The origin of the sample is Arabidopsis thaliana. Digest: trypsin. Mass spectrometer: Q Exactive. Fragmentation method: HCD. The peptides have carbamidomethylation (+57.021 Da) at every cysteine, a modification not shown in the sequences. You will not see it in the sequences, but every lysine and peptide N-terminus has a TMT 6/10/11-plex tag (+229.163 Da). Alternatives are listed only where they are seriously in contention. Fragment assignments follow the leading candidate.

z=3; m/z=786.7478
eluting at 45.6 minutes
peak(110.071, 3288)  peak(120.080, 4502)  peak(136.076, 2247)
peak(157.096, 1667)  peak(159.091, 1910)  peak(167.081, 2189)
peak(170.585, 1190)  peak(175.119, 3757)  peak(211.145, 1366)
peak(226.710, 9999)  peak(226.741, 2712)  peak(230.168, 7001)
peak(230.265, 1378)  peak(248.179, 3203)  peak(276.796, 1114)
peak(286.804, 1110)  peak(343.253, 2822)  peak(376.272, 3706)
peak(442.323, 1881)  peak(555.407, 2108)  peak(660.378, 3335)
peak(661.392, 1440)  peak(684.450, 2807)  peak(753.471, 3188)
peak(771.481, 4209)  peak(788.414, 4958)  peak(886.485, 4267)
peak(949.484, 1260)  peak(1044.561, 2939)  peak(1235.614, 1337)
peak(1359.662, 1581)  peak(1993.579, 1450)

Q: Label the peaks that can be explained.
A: [(175.119, "y1"), (660.378, "y5"), (886.485, "y7"), (1044.561, "y9"), (1359.662, "y12"), (343.253, "b1"), (442.323, "b2"), (555.407, "b3"), (684.450, "b4"), (771.481, "b5"), (753.471, "b5-H2O"), (211.145, "internal PL"), (120.080, "immonium F"), (230.168, "whole tag"), (661.392, "y5 isotope")]

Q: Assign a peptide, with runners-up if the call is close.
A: IVLESPMPSMGTPEPLFQR
Probability: 99%

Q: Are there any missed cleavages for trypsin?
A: None.